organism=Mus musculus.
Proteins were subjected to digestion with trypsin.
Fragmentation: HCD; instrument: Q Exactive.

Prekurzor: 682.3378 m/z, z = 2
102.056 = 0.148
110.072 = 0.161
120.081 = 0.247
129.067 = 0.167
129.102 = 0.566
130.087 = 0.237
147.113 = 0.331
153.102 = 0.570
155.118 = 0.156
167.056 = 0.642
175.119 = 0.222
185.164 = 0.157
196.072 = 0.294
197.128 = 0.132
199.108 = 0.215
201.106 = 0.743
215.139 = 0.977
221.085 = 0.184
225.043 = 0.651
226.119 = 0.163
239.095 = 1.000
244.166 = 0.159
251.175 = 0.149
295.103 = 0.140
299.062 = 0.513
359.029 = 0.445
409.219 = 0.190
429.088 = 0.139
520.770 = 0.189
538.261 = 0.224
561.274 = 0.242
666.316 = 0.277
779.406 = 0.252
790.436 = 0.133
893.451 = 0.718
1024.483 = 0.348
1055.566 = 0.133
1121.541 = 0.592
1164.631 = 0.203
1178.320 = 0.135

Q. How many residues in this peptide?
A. Residue count: 11.

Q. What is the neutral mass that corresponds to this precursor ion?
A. Subtract 1.00728 from the m/z and multiply the result by 2: 1362.661 Da.

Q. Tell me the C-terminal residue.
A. Arginine (R)

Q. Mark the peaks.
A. y1 at 175.119; y3 at 409.219; y4 at 538.261; y5 at 666.316; y6 at 779.406; y7 at 893.451; y8 at 1024.483; y9 at 1121.541; y9²⁺ at 561.274; a1 at 102.056; a2 at 215.139

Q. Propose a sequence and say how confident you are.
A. EIPMNIQEAYR - 99%

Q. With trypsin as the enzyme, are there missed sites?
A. No.

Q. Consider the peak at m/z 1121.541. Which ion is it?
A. m/z 1121.541 = y9; the last 9 residues (PMNIQEAYR), charge 1+.

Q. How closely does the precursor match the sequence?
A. The theoretical m/z is 682.3374, which gives an error of +0.6 ppm.